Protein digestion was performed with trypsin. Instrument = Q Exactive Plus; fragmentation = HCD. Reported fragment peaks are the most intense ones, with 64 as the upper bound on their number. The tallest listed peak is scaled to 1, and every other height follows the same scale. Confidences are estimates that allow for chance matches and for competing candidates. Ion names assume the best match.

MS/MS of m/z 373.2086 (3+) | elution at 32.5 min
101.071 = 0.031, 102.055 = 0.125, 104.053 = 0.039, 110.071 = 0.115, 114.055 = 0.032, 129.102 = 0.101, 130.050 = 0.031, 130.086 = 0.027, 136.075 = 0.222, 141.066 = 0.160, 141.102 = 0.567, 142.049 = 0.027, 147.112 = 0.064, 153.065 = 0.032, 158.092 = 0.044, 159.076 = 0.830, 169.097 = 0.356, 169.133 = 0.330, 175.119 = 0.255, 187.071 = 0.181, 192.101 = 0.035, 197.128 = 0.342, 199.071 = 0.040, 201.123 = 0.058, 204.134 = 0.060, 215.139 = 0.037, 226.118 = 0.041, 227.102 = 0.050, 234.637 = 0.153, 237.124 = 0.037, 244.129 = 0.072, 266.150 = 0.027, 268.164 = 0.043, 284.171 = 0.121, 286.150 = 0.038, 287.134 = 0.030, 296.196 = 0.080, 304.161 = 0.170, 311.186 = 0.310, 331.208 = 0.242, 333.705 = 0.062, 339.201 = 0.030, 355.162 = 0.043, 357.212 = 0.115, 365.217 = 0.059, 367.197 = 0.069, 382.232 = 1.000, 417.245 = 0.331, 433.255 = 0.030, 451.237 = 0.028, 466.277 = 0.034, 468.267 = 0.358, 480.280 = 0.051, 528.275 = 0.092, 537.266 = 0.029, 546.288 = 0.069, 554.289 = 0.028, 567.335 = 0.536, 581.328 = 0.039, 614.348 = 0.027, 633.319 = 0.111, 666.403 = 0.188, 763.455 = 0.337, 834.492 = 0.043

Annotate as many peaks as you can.
y7(2+) (382.232), a2 (159.076), internal AP-28 (141.102), y5 (567.335), y4 (468.267), internal AP (169.097), internal PV (197.128), y7 (763.455), internal PV-28 (169.133), y9(3+) (311.186), y1 (175.119), y3 (331.208), y6 (666.403), b2 (187.071), y4(2+) (234.637), y5(2+) (284.171), immonium H (110.071), internal PVV (296.196), y6(2+) (333.705), internal PAPV (365.217), y1-17 (158.092), b4 (355.162), y8 (834.492), internal APV (268.164), y9(2+) (466.277), internal PVVH (433.255), y4-17 (451.237), internal PAP (266.150)

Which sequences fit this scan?
DAPAPVVHGVR
Reliability: 0.99
Probable co-eluting peptide: KDIQSELER (3+, m/z 373.20): b2 (244.129), y2 (304.161), b3 (357.212), y3 (417.245), y4 (546.288), y5 (633.319)